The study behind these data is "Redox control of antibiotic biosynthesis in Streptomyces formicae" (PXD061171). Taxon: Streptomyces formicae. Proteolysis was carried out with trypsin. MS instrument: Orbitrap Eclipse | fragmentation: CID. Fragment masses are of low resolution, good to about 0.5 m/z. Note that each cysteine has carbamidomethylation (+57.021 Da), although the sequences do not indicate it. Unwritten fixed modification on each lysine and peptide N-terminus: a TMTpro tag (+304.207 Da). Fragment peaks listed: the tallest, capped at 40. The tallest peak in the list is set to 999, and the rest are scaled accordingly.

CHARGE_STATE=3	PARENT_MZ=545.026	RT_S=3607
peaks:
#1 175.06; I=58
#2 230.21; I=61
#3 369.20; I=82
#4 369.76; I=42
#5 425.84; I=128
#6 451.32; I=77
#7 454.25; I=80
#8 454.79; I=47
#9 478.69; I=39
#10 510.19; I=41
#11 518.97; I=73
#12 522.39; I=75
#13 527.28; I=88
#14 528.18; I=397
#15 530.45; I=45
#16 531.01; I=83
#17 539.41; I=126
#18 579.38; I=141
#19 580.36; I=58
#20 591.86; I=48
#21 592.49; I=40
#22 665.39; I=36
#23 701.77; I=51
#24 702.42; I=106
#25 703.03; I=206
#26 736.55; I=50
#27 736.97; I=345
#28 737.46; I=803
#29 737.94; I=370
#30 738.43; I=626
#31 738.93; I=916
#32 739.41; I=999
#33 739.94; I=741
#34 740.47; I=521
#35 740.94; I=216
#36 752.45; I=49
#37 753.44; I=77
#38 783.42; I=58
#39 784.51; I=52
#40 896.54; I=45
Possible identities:
* KLGFGAK (0.99)
Modifications: only the fixed ones | Matched intensity: 27% | Source protein: DNA topoisomerase 1 (topA, A0ABY3WE57) | Stretches of unproven order: none
Annotation:
369.20	b1(2+)
425.84	b2(2+)
451.32	y1
454.25	b3(2+)
518.97	b4-H2O(2+)
522.39	y2
528.18	b4(2+)
539.41	p-H2O(3+)
579.38	y3
580.36	y3 iso1
591.86	b6(2+)
737.46	b1
783.42	y5
896.54	y6